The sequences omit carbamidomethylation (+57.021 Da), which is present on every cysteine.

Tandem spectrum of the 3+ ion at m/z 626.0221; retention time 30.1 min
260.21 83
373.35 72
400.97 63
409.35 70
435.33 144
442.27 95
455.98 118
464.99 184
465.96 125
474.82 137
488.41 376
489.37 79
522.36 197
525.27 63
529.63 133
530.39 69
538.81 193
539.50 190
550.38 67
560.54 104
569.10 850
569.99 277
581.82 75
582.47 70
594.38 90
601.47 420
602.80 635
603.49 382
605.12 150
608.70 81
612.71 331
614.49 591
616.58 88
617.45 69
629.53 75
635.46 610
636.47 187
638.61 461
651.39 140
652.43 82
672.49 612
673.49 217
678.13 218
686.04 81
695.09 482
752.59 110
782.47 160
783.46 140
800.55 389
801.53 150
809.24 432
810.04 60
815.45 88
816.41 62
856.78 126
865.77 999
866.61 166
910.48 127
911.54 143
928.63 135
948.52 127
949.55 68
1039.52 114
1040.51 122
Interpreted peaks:
260.21: y2
373.35: y3
488.41: y4
601.47: y5
672.49: y6
800.55: y7
400.97: y7++
928.63: y8
464.99: y8++
529.63: y9++
678.13: y12++
409.35: b4
522.36: b5
635.46: b6
948.52: b9
474.82: b9++
538.81: b10++
638.61: b12++
695.09: b13++
752.59: b14++
809.24: b15++
865.77: b16++
911.54: y8-NH3
455.98: y8-H2O++
629.53: b12-H2O++
686.04: b13-H2O++
856.78: b16-H2O++
602.80: b11++ or y16+++
489.37: y4 iso1
636.47: b6 iso1
673.49: y6 iso1
949.55: b9 iso1
Leading candidate: ASHILLPSEQQAIDIIK (prob. 99%)
PTMs: none
Chemical formula: C84H142N22O26
Calculated mass: 1875.0466 Da
Precursor mass error: -1.1 ppm
Intensity explained: 61%
Stretches of unproven order: A1-I4, P7-S8

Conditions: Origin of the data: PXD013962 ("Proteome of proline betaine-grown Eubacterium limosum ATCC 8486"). Organism: Eubacterium limosum. Enzymatic digestion was performed using trypsin. Instrument for these spectra: Orbitrap Fusion. The fragment scans are low resolution (about ±0.5 m/z).